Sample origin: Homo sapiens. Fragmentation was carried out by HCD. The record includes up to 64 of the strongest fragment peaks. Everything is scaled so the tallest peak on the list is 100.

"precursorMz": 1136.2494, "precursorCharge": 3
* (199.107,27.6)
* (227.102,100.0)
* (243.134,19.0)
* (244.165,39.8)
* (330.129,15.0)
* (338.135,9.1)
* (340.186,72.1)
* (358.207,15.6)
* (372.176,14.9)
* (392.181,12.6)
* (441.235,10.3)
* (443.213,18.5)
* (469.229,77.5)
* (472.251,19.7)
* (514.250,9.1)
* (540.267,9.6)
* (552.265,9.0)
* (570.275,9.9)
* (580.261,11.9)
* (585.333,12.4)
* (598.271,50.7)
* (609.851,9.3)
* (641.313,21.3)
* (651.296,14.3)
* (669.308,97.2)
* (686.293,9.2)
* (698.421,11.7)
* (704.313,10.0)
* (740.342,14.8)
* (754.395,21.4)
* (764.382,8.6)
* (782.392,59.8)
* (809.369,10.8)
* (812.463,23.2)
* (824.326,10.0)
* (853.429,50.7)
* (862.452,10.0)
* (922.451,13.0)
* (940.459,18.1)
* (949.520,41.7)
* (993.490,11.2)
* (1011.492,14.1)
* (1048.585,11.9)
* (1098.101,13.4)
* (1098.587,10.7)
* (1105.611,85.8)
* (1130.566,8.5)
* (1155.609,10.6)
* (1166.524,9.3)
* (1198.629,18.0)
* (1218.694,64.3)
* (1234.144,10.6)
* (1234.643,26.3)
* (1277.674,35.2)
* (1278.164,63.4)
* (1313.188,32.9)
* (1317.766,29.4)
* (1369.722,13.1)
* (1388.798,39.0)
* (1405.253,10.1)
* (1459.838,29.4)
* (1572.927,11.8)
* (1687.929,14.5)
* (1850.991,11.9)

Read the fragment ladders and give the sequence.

The neutral mass of the precursor (m/z 1136.2494, 3+) is 3405.726 Da.

y series, C-terminal end first, starting from the mass of water plus a proton (19.018):
y2 244.165: +225.147 = a gap, perhaps K + P
y3 358.207: +114.042 = N
y4 472.251: +114.044 = N
y5 585.333: +113.082 = L/I
y6 698.421: +113.088 = L/I
y7 812.463: +114.042 = N
y8 949.520: +137.057 = H
y9 1048.585: +99.065 = V
y10 1105.611: +57.026 = G
y11 1218.694: +113.083 = L/I
y12 1317.766: +99.072 = V
y13 1388.798: +71.032 = A
y14 1459.838: +71.040 = A
y15 1572.927: +113.089 = L/I
What is left from the last y ion to MH+: 1833.81 = a gap, not read here

We read the b series from the N-terminus, starting from a proton (1.007):
b2 227.102: +226.095 = a gap, perhaps E + P
b3 340.186: +113.084 = L/I
b4 469.229: +129.043 = E
b5 598.271: +129.042 = E
b6 669.308: +71.037 = A
b7 782.392: +113.084 = L/I
b8 853.429: +71.037 = A
b9 940.459: +87.030 = S
b10 1011.492: +71.033 = A

Given the precursor mass, the b ion at 1011.492 and the y ion at 1572.927 break bonds that are 823.32 apart: a gap, not read here

So far the sequence reads [226.095]LEEALASA[823.32]LAAVLGVHNLLNN[225.147], with masses in place of the unread parts. Any L could be I.

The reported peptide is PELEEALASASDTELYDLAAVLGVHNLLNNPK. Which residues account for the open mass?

- PE: calculated 226.095, observed 226.095
- SDTELYD: calculated 823.324, observed 823.32
- PK: calculated 225.148, observed 225.147
Whole peptide: calculated 3405.730 Da, measured 3405.726.

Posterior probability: 99%
Annotation: 199.107 a2 | 227.102 b2 | 243.134 EL internal | 244.165 y2 | 330.129 EEA internal | 340.186 b3 | 358.207 y3 | 372.176 ELE internal | 392.181 LYD internal | 441.235 a4 | 443.213 LEEA internal | 469.229 b4 | 472.251 y4 | 570.275 a5 | 580.261 b5-H2O | 585.333 y5 | 598.271 b5 | 609.851 y11^2 | 641.313 a6 | 651.296 b6-H2O | 669.308 b6 | 698.421 y6 | 754.395 a7 | 764.382 b7-H2O | 782.392 b7 | 812.463 y7 | 853.429 b8 | 922.451 b9-H2O | 940.459 b9 | 949.520 y8 | 993.490 b10-H2O | 1011.492 b10 | 1048.585 y9 | 1105.611 y10 | 1130.566 parent-NH3^3 | 1198.629 y22^2 | 1218.694 y11 | 1234.144 y23^2 | 1234.643 y23^2 M+1 | 1313.188 y25^2 | 1317.766 y12 | 1369.722 y26^2 | 1388.798 y13 | 1459.838 y14 | 1572.927 y15